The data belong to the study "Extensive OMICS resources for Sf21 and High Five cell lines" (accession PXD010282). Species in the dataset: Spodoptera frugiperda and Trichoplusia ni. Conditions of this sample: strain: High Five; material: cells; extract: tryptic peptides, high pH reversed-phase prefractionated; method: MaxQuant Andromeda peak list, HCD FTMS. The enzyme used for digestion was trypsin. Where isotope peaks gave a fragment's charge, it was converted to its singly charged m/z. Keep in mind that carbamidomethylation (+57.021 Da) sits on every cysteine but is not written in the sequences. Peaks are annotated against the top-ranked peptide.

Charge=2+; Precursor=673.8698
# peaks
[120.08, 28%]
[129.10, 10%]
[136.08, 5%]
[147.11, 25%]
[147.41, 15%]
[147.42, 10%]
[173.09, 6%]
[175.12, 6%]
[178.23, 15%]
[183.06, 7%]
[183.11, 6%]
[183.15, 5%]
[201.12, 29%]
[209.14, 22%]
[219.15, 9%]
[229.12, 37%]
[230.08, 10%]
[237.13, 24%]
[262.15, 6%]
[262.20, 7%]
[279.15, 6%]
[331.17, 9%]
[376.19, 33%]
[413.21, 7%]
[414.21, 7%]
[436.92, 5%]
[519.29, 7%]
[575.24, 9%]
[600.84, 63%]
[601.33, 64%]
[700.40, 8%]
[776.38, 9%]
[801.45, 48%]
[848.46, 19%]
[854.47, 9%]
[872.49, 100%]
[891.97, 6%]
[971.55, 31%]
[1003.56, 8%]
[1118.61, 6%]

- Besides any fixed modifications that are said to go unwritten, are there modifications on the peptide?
  Modifications to report: none.

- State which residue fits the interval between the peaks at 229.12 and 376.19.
  A gap of 147.07 fits phenylalanine (F), residue mass 147.07.

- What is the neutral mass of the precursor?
  (m/z − 1.00728) × 2 = 1345.725 Da.

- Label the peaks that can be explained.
  - 175.12: y1
- 601.33: y5
- 700.40: y6
- 801.45: y7
- 872.49: y8
- 971.55: y9
- 1118.61: y10
- 229.12: b2
- 376.19: b3
- 854.47: y8-H2O
- 201.12: a2
- 173.09: internal AT
- 120.08: imm F

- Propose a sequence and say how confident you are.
  DIFVATVPESIR (almost certain, 99%)